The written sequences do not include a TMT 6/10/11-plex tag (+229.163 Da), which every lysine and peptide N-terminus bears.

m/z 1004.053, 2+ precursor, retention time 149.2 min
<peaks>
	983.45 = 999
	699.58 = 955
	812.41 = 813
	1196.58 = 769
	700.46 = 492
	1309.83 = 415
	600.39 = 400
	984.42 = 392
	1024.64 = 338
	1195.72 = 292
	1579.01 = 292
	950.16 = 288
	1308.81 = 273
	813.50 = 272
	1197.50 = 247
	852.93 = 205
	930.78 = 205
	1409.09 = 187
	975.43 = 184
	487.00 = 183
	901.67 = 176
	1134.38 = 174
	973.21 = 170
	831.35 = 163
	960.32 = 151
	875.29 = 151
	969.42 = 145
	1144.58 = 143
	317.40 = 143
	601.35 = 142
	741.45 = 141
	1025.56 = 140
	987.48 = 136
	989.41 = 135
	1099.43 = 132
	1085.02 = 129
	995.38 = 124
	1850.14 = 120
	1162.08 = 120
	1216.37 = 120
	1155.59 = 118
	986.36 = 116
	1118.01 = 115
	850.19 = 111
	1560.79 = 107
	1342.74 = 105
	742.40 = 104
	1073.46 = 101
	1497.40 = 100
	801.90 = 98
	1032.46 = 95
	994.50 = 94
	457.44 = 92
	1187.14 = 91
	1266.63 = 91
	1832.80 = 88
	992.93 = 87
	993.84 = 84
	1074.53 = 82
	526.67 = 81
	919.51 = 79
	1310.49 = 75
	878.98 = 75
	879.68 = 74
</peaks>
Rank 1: SIGLVIPDLENTSYTR - very high
Theoretical neutral mass: 2006.0887 Da; Backbone bonds with an ion: 7 of 15; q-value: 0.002; Precursor neutral mass: 2006.091 Da; Residues the ladder does not order: I2-L4, P7-D8, L9-E10, N11-T15
Peak identities: b1 at 317.40; b4 at 600.39; b4 isotope at 601.35; b5 at 699.58; b5 isotope at 700.46; y6 at 741.45; b6 at 812.41; b6 isotope at 813.50; y8 at 983.45; y8 isotope at 984.42; prec-H2O++ at 995.38; b8 at 1024.64; b8 isotope at 1025.56; y10 at 1195.72; b10 at 1266.63; y11 at 1308.81; y14-NH3 at 1560.79; b15 at 1832.80

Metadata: Digestion: trypsin. Fragmentation was carried out by CID, with Orbitrap Fusion Lumos as the instrument. Fragment tolerance: 0.5 m/z.